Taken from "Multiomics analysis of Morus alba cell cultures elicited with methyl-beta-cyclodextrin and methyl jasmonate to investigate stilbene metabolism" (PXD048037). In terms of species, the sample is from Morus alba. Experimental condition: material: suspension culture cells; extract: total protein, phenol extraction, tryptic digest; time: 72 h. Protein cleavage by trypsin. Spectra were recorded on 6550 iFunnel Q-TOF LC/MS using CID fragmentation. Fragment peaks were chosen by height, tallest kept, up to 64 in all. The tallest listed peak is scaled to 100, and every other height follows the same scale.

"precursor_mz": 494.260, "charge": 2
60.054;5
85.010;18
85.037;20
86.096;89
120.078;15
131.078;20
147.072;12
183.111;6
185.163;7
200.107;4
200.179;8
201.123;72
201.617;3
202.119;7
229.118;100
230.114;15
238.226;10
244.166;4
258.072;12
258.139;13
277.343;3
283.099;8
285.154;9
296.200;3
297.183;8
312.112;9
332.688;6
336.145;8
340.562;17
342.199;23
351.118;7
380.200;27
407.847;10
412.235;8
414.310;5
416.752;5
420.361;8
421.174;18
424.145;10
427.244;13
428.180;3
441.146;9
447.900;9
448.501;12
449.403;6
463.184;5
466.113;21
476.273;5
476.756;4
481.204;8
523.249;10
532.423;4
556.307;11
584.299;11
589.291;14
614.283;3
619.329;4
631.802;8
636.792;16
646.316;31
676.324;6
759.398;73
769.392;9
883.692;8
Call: DLIGNAQEK, 0.95
Explained intensity: 49% | Cleavages seen: 4 of 8 | Source protein: Phosphoserine aminotransferase (L484_026578, W9SMR2) | Position in protein: 272-280 | Observed mass: 986.505 Da | Order not shown by the fragments: D1-L2, N5-A6, Q7-K9
Marked peaks:
86.096  imm L/I
201.123  a_2+
229.118  b_2+
285.154  int. IGN
342.199  b_3+
380.200  y_7++
556.307  a_6+
584.299  b_6+
589.291  y_5+
646.316  y_6+
759.398  y_7+